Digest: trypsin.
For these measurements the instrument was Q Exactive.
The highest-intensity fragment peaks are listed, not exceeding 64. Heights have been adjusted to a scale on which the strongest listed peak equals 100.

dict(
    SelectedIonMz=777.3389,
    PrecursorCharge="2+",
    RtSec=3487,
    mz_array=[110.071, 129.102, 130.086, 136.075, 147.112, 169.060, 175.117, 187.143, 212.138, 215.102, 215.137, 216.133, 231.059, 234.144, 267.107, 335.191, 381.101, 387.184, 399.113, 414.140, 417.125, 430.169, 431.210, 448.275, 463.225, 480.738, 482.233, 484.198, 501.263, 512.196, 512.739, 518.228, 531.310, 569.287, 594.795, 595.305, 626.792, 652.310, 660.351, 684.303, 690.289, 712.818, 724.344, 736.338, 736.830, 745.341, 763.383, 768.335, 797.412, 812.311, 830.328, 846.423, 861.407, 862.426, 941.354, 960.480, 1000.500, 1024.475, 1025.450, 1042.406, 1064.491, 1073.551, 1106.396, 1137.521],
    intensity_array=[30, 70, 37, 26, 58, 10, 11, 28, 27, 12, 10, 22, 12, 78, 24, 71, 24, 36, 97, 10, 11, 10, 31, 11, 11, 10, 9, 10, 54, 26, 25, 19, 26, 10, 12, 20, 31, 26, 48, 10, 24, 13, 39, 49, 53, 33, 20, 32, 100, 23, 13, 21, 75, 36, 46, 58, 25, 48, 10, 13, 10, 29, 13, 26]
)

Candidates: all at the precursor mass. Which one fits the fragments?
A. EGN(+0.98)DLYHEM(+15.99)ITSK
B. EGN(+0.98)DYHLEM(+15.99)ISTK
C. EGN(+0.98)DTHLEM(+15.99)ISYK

EGN(+0.98)DLYHEM(+15.99)ITSK, option A.

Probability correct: 0.99
Fragment annotation: y(1) at 147.112 | y(2) at 234.144 | y(3) at 335.191 | y(4) at 448.275 | y(5) at 595.305 | y(6) at 724.344 | y(7) at 861.407 | y(7) 2+ at 431.210 | y(8) at 1024.475 | y(8) 2+ at 512.739 | y(9) 2+ at 569.287 | y(10) 2+ at 626.792 | y(11) 2+ at 684.303 | y(12) 2+ at 712.818 | b(4) at 417.125 | b(7) at 830.328 | b(9) at 1106.396 | y(1)-H2O at 129.102 | y(1)-NH3 at 130.086 | y(2)-H2O at 216.133 | y(5)-CH4SO at 531.310 | y(6)-CH4SO at 660.351 | y(7)-CH4SO at 797.412 | y(8)-CH4SO 2+ at 480.738 | y(9)-CH4SO at 1073.551 | y(10)-CH4SO 2+ at 594.795 | y(11)-CH4SO 2+ at 652.310 | b(2)-H2O at 169.060 | b(4)-H2O at 399.113 | b(5)-H2O at 512.196 | b(7)-H2O at 812.311 | b(8)-H2O at 941.354 | b(9)-CH4SO at 1042.406 | parent-CH4SO 2+ at 745.341 | parent-H2O 2+ at 768.335 | IT-CO internal at 187.143 | IT internal at 215.137 | N(+0.98)D internal at 231.059 | HE internal at 267.107 | HEM(+15.99) internal at 414.140 | YHE internal at 430.169 | imm. H at 110.071 | imm. Y at 136.075